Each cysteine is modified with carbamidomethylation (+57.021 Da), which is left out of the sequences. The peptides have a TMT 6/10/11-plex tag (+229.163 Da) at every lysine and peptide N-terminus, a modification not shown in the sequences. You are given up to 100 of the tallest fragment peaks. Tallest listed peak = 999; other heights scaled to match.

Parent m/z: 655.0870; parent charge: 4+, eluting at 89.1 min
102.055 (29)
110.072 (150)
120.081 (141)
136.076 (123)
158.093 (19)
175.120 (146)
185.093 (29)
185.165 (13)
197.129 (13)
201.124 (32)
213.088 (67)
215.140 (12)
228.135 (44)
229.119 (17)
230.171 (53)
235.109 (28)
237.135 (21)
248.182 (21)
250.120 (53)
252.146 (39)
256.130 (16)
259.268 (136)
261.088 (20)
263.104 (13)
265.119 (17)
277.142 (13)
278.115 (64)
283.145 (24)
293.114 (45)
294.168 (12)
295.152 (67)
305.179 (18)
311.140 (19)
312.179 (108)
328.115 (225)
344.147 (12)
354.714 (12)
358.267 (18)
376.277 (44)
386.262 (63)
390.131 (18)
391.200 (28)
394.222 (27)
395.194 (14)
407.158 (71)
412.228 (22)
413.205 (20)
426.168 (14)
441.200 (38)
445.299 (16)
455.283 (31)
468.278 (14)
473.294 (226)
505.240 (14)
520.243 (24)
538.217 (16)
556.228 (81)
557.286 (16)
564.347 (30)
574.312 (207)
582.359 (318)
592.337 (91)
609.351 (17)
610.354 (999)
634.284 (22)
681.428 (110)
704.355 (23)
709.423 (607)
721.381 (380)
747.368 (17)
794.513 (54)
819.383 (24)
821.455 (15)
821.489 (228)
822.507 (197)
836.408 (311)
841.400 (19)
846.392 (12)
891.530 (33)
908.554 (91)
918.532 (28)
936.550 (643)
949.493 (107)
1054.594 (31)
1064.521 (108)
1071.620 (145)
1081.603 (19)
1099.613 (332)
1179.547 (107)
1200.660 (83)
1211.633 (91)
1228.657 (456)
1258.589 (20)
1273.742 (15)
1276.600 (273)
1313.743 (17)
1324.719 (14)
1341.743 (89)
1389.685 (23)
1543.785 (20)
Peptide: GVSHVINYELPDDLDFYVHR
Reliability: high, 99%
Formula: C117[13C]4H178N29[15N]O35
From protein: DEAD-box ATP-dependent RNA helicase CshB (cshB, P54475)
Residues: 313-332
Species: Bacillus subtilis
Neutral mass: 2616.319 Da
Annotated peaks: 102.055: imm(E); 110.072: imm(H); 120.081: imm(F); 136.076: imm(Y); 158.093: y1-NH3; 175.120: y1; 185.093: internal-PD-CO; 201.124: internal-DL-CO; 213.088: internal-PD; 228.135: internal-IN; 229.119: internal-DL; 230.171: cleaved tag; 235.109: internal-DF-CO; 237.135: internal-HV; 250.120: internal-NY-CO; 263.104: internal-DF; 265.119: internal-YE-CO; 278.115: internal-NY; 283.145: internal-FY-CO; 293.114: internal-YE; 294.168: y2-H2O; 295.152: y2-NH3; 311.140: internal-FY; 312.179: y2; 328.115: internal-PDD; 344.147: internal-DDL; 358.267: a2; 386.262: b2; 391.200: internal-INY; 394.222: y3-NH3; 407.158: internal-NYE; 426.168: internal-DFY; 441.200: internal-LPDD; 445.299: a3; 455.283: b3-H2O; 473.294: b3; 520.243: internal-INYE; 556.228: internal-PDDLD; 557.286: y4-NH3; 574.312: y4; 582.359: a4; 592.337: b4-H2O; 610.354: b4; 681.428: a5; 704.355: y5-NH3; 709.423: b5; 721.381: y5; 794.513: a6; 819.383: y6-NH3; 822.507: b6; 836.408: y6; 841.400: y13++; 908.554: a7; 918.532: b7-H2O; 936.550: b7; 949.493: y7; 1064.521: y8; 1071.620: a8; 1081.603: b8-H2O; 1099.613: b8; 1179.547: y9; 1200.660: a9; 1211.633: b9-NH3; 1228.657: b9; 1258.589: y10-H2O; 1276.600: y10; 1313.743: a10; 1324.719: b10-NH3; 1341.743: b10; 1389.685: y11

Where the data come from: Sample from Bacillus subtilis PY79. The sample: strain: PY79; material: mature spores; extract: high pH reversed-phase peptide fraction; fraction: 3. The peptides result from digestion with trypsin. Acquired on Orbitrap Fusion.